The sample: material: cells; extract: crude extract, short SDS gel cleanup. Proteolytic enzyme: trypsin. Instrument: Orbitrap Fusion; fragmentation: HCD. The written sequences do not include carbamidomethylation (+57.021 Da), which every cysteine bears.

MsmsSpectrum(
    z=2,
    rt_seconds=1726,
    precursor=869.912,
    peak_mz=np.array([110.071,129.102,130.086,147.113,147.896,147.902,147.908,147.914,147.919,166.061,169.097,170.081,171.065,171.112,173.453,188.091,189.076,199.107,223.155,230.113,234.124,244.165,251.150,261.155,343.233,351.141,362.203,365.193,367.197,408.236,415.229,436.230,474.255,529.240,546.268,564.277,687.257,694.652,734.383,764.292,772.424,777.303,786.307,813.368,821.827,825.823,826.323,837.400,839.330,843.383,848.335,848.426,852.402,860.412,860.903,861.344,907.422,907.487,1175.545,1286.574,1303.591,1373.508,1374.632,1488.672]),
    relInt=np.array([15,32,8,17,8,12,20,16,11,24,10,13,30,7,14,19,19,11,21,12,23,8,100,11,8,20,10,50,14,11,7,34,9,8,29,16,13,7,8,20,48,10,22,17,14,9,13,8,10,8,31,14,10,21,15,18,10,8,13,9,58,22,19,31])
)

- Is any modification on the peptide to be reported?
  Yes. Reportable: oxidation on W12.

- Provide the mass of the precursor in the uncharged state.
  Neutral mass: 1737.809 Da; formula: (m/z − 1.00728) × 2.

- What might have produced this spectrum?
  LHNAPDQDNGIW[Oxidation]TNK
Estimated confidence: fairly confident, 90%

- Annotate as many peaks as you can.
  147.113 (y1) | 261.155 (y2) | 362.203 (y3) | 564.277 (y4) | 734.383 (y6) | 848.426 (y7) | 1303.591 (y11) | 1374.632 (y12) | 1488.672 (y13) | 813.368 (y14(2+)) | 251.150 (b2) | 365.193 (b3) | 436.230 (b4) | 1175.545 (b11) | 129.102 (y1-18) | 130.086 (y1-17) | 546.268 (y4-18) | 1286.574 (y11-17) | 223.155 (a2) | 408.236 (a4) | 860.903 (p-18(2+)) | 169.097 (int. AP) | 171.112 (int. GI) | 110.071 (imm H)

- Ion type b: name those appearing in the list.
  b2, b3, b4 and b11.